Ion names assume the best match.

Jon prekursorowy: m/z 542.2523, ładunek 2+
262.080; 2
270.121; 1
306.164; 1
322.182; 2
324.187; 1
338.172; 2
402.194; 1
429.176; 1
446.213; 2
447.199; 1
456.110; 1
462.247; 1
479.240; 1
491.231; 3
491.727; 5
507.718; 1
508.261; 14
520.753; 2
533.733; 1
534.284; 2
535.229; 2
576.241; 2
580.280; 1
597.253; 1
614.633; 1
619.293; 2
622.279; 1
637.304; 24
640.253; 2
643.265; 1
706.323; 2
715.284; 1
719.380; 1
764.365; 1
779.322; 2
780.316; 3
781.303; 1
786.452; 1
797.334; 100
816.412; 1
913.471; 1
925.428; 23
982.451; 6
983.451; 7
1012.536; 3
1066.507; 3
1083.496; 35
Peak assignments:
| m/z | ion |
|---|---|
| 322.182 | y2 +FR |
| 508.261 | y3 +W |
| 637.304 | y4 +E |
| 797.334 | y5 +C(+57.02) |
| 925.428 | y6 +K |
| 982.451 | y7 +G |
| 491.727 | y7++ |
| 447.199 | b4 |
| 576.241 | b5 +E |
| 491.231 | y3-NH3 |
| 619.293 | y4-H2O |
| 779.322 | y5-H2O |
| 533.733 | precursor-NH3++ |
| 1083.496 | precursor |
| 983.451 | y7 M+1 |
Peptide candidates:
1. TGKC(+57.02)EWFR, probability 0.99
Modified residues: carbamidomethylation on C4; Theoretical neutral mass: 1082.4967 Da; Precursor error: -6.2 ppm; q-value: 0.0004; Measured neutral mass: 1082.490 Da

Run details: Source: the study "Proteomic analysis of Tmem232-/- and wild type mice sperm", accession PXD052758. Material from Mus musculus was analysed. The sample: material: sperm from caudal epididymis; time: 8 weeks old; multiplexed genotypes: Tmem232 knockout and wild type. The proteins underwent trypsin digestion. Run on timsTOF Pro. The peak lists were processed by MaxQuant, which moves fragments of known charge to their 1+ m/z.